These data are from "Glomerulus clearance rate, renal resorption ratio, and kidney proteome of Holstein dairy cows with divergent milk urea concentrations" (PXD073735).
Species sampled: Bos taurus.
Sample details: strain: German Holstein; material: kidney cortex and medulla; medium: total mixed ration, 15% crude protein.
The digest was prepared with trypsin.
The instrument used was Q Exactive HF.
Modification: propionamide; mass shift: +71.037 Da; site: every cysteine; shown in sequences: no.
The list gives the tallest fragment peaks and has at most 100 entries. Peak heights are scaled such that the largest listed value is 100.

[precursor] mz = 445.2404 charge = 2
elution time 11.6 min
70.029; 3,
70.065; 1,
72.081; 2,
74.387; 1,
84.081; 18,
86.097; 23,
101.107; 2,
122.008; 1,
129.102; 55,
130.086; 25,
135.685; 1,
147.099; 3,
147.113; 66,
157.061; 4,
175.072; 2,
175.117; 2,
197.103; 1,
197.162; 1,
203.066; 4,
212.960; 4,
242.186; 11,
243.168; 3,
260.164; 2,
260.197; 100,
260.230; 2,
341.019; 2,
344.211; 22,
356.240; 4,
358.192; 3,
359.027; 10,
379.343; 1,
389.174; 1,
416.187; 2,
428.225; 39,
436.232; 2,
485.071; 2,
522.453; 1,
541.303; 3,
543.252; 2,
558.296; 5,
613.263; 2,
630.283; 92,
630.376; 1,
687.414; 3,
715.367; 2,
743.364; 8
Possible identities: {"SDGRVDIK": "80%", "another sequence or form": "20%"}
Peak assignments: 260.197 = y2 | 630.283 = b6 | 147.113 = y1 | 129.102 = y1-H2O | 428.225 = int(DGRV) | 130.086 = y1-NH3 | 86.097 = L/I immonium | 344.211 = y6(2+) | 84.081 = K-NH3 immonium | 242.186 = y2-H2O | 743.364 = b7 | 203.066 = b2 | 687.414 = y6 | 243.168 = y2-NH3 | 175.072 = a2 | 436.232 = precursor-H2O(2+) | 715.367 = a7 | 416.187 = b4 | 101.107 = K immonium | 613.263 = b6-NH3 | 72.081 = V immonium